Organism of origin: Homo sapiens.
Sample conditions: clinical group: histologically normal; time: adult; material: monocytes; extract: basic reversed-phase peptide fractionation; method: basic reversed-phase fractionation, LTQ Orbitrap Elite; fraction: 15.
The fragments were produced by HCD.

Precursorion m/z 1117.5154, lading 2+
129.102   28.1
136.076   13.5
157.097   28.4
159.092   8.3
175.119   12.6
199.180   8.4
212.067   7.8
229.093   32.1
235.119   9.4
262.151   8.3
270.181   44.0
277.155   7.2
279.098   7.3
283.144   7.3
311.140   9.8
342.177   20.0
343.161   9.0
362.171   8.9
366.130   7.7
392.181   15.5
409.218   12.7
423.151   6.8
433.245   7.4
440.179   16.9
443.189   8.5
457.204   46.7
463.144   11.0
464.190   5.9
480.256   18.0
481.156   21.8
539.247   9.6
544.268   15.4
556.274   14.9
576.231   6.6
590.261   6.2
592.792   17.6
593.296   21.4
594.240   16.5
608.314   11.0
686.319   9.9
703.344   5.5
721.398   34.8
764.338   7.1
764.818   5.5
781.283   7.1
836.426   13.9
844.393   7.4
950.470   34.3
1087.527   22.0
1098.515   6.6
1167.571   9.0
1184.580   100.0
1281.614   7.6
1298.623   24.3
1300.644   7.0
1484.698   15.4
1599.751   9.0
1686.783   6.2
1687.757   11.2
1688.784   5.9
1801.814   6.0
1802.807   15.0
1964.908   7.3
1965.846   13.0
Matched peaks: {"129.102": "a1", "136.076": "Imm-Y", "157.097": "b1", "159.092": "Imm-W", "175.119": "y1", "235.119": "int PH", "262.151": "y2", "270.181": "b2", "277.155": "int IY", "279.098": "int YD", "343.161": "int NDI", "366.130": "int YDS", "392.181": "int IYD", "409.218": "y3", "433.245": "b3", "464.190": "int PHND", "480.256": "y4", "481.156": "int YDSD", "544.268": "y9^2", "592.792": "y10^2", "593.296": "y10^2 13C", "608.314": "y5", "721.398": "y6", "836.426": "y7", "950.470": "y8", "1087.527": "y9", "1184.580": "y10", "1298.623": "y11", "1484.698": "y12"}
What it could be:
1. [Carbamyl]-IIYDSDWNPHNDIQAFSR 99%
Elemental formula: C99H140N28O32; Monoisotopic mass: 2233.0188 Da; Precursor error: -1.2 ppm; Explained intensity: 60%; Backbone bonds with an ion: 15 of 17; Precursor neutral mass: 2233.016 Da; Order not fixed by the main ion series: D4-D6